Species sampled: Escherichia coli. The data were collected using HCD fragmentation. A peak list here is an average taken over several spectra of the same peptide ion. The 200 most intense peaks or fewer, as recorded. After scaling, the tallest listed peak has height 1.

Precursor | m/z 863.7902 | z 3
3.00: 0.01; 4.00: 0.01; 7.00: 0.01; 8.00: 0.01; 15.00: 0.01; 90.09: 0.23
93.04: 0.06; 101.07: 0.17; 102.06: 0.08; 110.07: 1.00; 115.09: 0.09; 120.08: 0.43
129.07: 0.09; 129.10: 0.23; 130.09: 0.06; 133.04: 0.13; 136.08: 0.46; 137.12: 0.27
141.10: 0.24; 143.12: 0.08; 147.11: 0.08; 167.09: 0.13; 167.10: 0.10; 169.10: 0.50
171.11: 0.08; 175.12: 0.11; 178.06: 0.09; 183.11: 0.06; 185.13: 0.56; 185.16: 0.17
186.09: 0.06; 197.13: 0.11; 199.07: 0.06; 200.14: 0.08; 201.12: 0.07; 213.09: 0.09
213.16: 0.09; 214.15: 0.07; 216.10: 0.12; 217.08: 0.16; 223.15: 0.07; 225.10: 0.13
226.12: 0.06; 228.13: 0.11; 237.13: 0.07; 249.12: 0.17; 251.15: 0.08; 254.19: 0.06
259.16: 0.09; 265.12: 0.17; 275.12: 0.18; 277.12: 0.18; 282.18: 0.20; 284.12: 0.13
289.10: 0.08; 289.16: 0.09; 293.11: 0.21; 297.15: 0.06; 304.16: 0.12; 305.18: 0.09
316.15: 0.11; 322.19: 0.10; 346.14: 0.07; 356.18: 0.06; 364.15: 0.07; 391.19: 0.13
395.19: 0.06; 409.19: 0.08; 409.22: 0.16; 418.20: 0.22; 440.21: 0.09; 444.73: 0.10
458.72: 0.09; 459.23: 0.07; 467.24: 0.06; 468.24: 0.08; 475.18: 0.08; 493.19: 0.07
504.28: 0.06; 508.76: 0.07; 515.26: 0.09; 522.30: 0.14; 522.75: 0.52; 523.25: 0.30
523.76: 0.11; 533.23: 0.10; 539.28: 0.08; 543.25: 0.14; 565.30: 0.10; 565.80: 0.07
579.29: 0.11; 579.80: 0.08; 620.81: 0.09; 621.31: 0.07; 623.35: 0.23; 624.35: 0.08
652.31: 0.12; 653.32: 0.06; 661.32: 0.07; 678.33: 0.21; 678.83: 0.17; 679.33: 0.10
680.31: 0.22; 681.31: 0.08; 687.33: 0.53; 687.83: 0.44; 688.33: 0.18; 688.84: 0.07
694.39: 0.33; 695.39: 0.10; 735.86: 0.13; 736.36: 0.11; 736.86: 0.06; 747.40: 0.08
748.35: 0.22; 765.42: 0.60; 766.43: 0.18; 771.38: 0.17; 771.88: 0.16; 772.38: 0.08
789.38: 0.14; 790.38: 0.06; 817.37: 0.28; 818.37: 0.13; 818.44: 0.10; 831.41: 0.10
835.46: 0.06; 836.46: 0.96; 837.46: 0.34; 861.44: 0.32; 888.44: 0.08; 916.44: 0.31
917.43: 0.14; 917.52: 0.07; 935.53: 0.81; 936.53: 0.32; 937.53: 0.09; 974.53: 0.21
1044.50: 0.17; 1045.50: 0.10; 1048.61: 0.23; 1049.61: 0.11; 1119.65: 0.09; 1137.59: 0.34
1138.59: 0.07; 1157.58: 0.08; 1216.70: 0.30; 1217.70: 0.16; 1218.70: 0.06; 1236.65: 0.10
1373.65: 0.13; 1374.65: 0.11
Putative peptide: YELHHHVQITDPAIVAAATLSHR(+10.01) (prob. 99%)
Modifications: a heavy SILAC label on R23
Calculated mass: 2588.3487 Da
Explained intensity: 72%
Protein match: Chaperone protein ClpB (clpB, P63284)
Location: 357-379
Order not fixed by the main ion series: Y1-E2, L3-H4, T10-D11
Peak identities: y1 +R(+10.01) at 185.13 | y2 +H at 322.19 | y3 +S at 409.22 | y4 +L at 522.30 | y5 +T at 623.35 | y6 +A at 694.39 | y7 +A at 765.42 | y8 +A at 836.46 | y9 +V at 935.53 | y10 +I at 1048.61 | y11 +A at 1119.65 | y12 +P at 1216.70 | y21(3+) at 766.43 | b2 +YE at 293.11 | b4 +LH at 543.25 | b5 +H at 680.31 | b6 +H at 817.37 | b6(2+) at 409.19 | b7 +V at 916.44 | b7(2+) at 458.72 | b8 +Q at 1044.50 | b8(2+) at 522.75 | b9 +I at 1157.58 | b9(2+) at 579.29 | b11 +TD at 1373.65 | b11(2+) at 687.33 | b12(2+) +P at 735.86 | b13(2+) +A at 771.38 | y7-H2O at 747.40 | y9-H2O at 917.52 | b10-H2O(2+) at 620.81 | b11-H2O(2+) at 678.33 | a2 at 265.12 | a4 at 515.26 | a5 at 652.31 | a6 at 789.38 | a7 at 888.44 | int. PA-CO at 141.10 | int. VA-CO at 143.12 | int. PA at 169.10 | int. VA at 171.11 | int. LS-H2O at 183.11 | int. IV-CO at 185.16 | int. TD-H2O at 199.07 | int. VQ-CO at 200.14 | int. LS at 201.12 | int. DP at 213.09 | int. IV at 213.16 | int. TD at 217.08 | int. LH-CO at 223.15 | int. SH at 225.10 | int. VQ at 228.13 | int. HV at 237.13 | int. LH at 251.15 | int. HH at 275.12 | int. PAI at 282.18 | int. DPA at 284.12 | immonium Q at 101.07 | immonium E at 102.06 | immonium H at 110.07 | immonium Y at 136.08 | b7(2+) iso1 at 459.23 | b8(2+) iso1 at 523.25 | b8(2+) iso2 at 523.76 | b9(2+) iso1 at 579.80 | b10-H2O(2+) iso1 at 621.31 | y5 iso1 at 624.35 | a5 iso1 at 653.32 | b11-H2O(2+) iso1 at 678.83 | b11-H2O(2+) iso2 at 679.33 | b5 iso1 at 681.31 | b11(2+) iso1 at 687.83 | b11(2+) iso2 at 688.33 | b11(2+) iso3 at 688.84 | y6 iso1 at 695.39 | b12(2+) iso1 at 736.36 | b12(2+) iso2 at 736.86 | b13(2+) iso1 at 771.88 | b13(2+) iso2 at 772.38 | a6 iso1 at 790.38 | b6 iso1 at 818.37 | y8 iso1 at 837.46 | b7 iso1 at 917.43 | y9 iso1 at 936.53 | y9 iso2 at 937.53 | b8 iso1 at 1045.50 | y10 iso1 at 1049.61 | y12 iso1 at 1217.70 | y12 iso2 at 1218.70 | b11 iso1 at 1374.65